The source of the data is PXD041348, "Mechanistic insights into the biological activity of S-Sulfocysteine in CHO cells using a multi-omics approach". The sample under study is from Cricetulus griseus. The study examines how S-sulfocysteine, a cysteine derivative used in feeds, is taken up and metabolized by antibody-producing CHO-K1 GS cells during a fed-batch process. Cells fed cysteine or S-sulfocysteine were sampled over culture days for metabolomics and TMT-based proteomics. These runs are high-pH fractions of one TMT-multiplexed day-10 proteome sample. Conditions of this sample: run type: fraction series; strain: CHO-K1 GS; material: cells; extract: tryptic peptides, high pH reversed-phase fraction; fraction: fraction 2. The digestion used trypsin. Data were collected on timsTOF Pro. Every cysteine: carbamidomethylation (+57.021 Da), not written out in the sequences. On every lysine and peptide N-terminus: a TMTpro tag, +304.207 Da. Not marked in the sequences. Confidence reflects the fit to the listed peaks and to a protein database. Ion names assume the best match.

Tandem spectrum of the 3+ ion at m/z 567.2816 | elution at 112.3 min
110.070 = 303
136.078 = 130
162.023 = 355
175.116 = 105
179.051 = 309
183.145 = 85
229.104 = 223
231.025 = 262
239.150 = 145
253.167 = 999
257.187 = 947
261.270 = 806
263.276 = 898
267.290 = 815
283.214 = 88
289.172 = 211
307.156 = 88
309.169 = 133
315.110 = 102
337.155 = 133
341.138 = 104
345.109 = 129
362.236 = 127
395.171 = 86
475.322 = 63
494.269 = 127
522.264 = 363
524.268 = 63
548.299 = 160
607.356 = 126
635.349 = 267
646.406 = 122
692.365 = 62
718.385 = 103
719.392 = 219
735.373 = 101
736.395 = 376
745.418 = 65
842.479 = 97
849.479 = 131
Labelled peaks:
b1	362.236
a2	494.269
b2	522.264
a3	607.356
b3	635.349
b4-H2O	718.385
b4	736.395
b5	849.479
Best hit: GCITIIGGGDTATC
Probability: 0.90
Modifications: only the fixed ones | Chemical formula: C63[13C]7H119N17[15N]2O25S2 | Calculated mass: 1698.8241 Da | Intensity explained: 16% | Backbone bonds with an ion: 5 of 13 | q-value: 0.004 | Residues whose order the peaks leave open: I6-C14